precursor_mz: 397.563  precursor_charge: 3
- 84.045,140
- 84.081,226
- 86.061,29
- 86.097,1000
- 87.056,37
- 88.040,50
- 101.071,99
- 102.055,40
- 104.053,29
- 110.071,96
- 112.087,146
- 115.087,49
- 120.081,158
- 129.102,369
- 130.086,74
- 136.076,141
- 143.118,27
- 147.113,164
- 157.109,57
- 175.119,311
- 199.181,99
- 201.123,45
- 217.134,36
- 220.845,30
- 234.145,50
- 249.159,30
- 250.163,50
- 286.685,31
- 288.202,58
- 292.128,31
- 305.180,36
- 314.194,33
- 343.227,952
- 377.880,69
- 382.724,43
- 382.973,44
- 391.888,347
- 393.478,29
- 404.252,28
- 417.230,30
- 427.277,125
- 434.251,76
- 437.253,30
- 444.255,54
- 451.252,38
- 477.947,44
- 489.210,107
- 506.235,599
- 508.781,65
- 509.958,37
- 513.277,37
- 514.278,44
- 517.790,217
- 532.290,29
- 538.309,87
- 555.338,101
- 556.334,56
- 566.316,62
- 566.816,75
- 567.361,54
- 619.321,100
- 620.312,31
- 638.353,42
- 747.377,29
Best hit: RFSDIQIRR [0.99]
Explained intensity: 63%; Bonds covered: 6 of 8; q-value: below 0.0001; Source protein: C-1-tetrahydrofolate synthase, cytoplasmic (MTHFD1, P11586); Location: 488-496; Organism: Homo sapiens; Observed mass: 1189.667 Da
Labelled peaks: immonium Q-NH3 (84.045), immonium L/I (86.097), immonium D (88.040), immonium Q (101.071), immonium R-NH3 (112.087), immonium F (120.081), y1-H2O (157.109), y1 (175.119), y4(2+) (286.685), y2-NH3 (314.194), y5(2+) (343.227), prec-NH3(3+) (391.888), y3-NH3 (427.277), y7(2+) (444.255), b4-NH3 (489.210), b4 (506.235), b8(2+) (508.781), y8(2+) (517.790), y4-NH3 (555.338), b5 (619.321), b6 (747.377)

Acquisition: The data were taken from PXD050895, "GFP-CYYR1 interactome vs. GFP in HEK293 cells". Sample species: Homo sapiens. Recorded for this sample: strain: HEK293; material: cell lysate; extract: GFP-Trap affinity pull-down. Proteolytic enzyme: trypsin. Precursors were fragmented using HCD; instrument: Q Exactive HF-X.